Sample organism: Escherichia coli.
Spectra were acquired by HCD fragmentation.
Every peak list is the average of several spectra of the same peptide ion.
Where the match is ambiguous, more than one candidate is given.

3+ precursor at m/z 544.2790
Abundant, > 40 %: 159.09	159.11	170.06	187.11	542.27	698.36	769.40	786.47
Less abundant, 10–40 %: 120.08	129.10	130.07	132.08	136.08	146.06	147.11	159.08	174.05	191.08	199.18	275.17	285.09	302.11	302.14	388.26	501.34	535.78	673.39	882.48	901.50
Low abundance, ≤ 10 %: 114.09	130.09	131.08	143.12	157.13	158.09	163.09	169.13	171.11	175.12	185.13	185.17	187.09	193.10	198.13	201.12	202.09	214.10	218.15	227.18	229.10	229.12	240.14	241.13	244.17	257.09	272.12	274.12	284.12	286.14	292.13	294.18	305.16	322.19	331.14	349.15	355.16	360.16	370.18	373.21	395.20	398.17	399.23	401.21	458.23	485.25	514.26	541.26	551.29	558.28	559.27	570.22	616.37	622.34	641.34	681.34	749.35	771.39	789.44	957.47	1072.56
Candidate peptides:
* SVDVGTW(+3.99)IAGVGYRF 99%
Mods: oxidation to kynurenine on W7; Formula: C75H111N19O22; Calculated mass: 1629.8151 Da; Explained intensity: 48%; Organism: Escherichia coli
Ions assigned: 322.19 = y2; 485.25 = y3; 542.27 = y4; 641.34 = y5; 698.36 = y6; 769.40 = y7; 882.48 = y8; 1072.56 = y9; 187.11 = b2; 302.14 = b3; 401.21 = b4; 458.23 = b5; 559.27 = b6; 749.35 = b7; 305.16 = y2-NH3; 681.34 = y6-NH3; 284.12 = b3-H2O; 541.26 = b6-H2O; 159.11 = a2; 373.21 = a4; 131.08 = internal GT-CO; 157.13 = internal IA-CO; 159.08 = internal GT; 185.13 = internal IA; 272.12 = internal DVG; 274.12 = internal TW(+3.99)-H2O; 292.13 = internal TW(+3.99); 331.14 = internal GTW(+3.99)-H2O; 349.15 = internal GTW(+3.99); 120.08 = F immonium; 136.08 = Y immonium; 159.09 = W immonium